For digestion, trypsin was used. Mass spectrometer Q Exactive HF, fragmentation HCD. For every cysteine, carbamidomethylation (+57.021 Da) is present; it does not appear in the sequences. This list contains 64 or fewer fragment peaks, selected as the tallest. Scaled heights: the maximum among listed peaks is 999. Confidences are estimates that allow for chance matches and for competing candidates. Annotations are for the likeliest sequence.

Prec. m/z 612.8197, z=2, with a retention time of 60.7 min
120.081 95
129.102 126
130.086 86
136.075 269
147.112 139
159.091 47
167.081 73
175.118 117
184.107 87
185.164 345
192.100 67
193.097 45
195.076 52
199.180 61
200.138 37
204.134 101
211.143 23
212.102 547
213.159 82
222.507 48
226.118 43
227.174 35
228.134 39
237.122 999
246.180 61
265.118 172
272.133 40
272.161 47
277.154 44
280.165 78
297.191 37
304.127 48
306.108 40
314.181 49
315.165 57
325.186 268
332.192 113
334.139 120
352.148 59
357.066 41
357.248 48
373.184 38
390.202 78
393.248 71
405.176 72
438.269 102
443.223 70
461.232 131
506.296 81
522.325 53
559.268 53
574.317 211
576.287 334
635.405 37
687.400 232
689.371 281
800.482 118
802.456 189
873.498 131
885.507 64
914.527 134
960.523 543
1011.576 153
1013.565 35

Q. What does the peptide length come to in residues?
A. Residues: 10.

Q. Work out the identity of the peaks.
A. 237.122 (a2), 960.523 (y8), 576.287 (y4), 689.371 (y5), 136.075 (imm. Y), 802.456 (y6), 265.118 (b2), 873.498 (y7), 334.139 (b3-H2O), 175.118 (y1), 405.176 (b4-H2O), 199.180 (int(LI-CO)), 352.148 (b3), 159.091 (imm. W), 272.161 (int(SAL)), 272.133 (y2-NH3), 373.184 (y3-NH3), 227.174 (int(LI))

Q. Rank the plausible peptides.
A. {"TYSALIWTNR": "99%"}
Apparently also in the isolation window: IVPNILLEQGK/2 at m/z 612.37, with 147.112 (y1), 204.134 (y2), 213.159 (b2), 332.192 (y3), 461.232 (y4), 574.317 (y5), 687.400 (y6), 800.482 (y7), 914.527 (y8), 1011.576 (y9)